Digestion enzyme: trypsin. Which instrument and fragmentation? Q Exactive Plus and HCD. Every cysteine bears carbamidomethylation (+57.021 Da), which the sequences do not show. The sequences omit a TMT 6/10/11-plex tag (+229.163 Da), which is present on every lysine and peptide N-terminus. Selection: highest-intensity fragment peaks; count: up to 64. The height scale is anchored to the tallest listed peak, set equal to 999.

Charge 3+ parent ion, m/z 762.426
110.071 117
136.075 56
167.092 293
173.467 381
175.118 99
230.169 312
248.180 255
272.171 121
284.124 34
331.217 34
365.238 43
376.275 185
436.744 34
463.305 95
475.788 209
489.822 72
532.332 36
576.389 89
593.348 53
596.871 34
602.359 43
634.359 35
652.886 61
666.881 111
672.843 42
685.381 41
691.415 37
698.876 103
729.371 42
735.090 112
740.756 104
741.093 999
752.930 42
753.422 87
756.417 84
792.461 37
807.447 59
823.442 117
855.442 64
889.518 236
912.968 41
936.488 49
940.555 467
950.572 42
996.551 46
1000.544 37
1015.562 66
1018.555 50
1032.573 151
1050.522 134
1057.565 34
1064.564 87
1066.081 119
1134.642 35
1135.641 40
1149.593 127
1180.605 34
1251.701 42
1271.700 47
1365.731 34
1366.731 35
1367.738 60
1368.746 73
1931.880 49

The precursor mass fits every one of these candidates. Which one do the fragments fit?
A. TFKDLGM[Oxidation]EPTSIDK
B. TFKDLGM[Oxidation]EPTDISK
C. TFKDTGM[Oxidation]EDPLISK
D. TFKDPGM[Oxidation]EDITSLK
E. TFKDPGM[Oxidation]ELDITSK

Choice B, TFKDLGM[Oxidation]EPTDISK. b and y ion matches: 11 for A, 14 for B, 7 for C, 7 for D and 7 for E.

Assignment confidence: near certain, 99%
Peak identities:
230.169	tag ion
331.217	b1
376.275	y1
436.744	y6-NH3++
463.305	y2
475.788	b4++
532.332	b5++
576.389	y3
634.359	b7++
691.415	y4
698.876	b8++
741.093	precursor-CH4SO+++
756.417	precursor-H2O+++
792.461	y5
855.442	b11++
889.518	y6
950.572	b4
1000.544	y7-H2O
1018.555	y7
1271.700	y10-CH4SO